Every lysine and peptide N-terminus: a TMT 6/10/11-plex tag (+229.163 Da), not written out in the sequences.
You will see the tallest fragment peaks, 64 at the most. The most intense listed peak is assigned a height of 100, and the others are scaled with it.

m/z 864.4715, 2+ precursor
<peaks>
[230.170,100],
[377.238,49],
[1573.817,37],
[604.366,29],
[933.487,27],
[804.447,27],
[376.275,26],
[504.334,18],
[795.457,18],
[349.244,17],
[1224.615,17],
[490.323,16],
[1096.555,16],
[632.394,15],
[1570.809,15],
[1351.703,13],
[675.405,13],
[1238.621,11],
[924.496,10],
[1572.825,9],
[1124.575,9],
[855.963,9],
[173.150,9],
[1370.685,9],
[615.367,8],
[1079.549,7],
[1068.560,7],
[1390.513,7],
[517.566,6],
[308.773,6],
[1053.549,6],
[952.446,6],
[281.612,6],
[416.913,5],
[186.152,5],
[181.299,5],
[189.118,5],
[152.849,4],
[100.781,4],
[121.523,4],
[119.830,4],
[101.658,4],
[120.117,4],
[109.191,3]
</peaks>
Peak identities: [(230.170, "cleaved tag"), (377.238, "b1"), (604.366, "b3"), (933.487, "b6"), (804.447, "b5"), (376.275, "y1"), (504.334, "y2"), (795.457, "y4"), (349.244, "a1"), (1224.615, "b8"), (490.323, "b2"), (1096.555, "b7"), (632.394, "y3"), (1351.703, "y9"), (675.405, "b4"), (1238.621, "y8"), (924.496, "y5"), (1124.575, "y7"), (855.963, "precursor-NH3++"), (615.367, "y3-NH3"), (1068.560, "a7"), (1053.549, "y6")]
Best hit: FLNAEEYQQK
Confidence: 99%
Other possibilities: nothing close
Formula: C73[13C]8H124N16[15N]2O23
Theoretical neutral mass: 1726.9296 Da
Precursor error: -0.7 ppm
Intensity explained: 74%
Backbone bonds with an ion: 9 of 9
Organism: Canis lupus
Residues whose order the peaks leave open: none

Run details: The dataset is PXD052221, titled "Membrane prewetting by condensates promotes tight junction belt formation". The analysed material came from Canis lupus familiaris. Conditions of this sample: strain: MDCK-II. Proteins were digested with trypsin. Measurements were performed with Orbitrap Fusion Lumos as the instrument.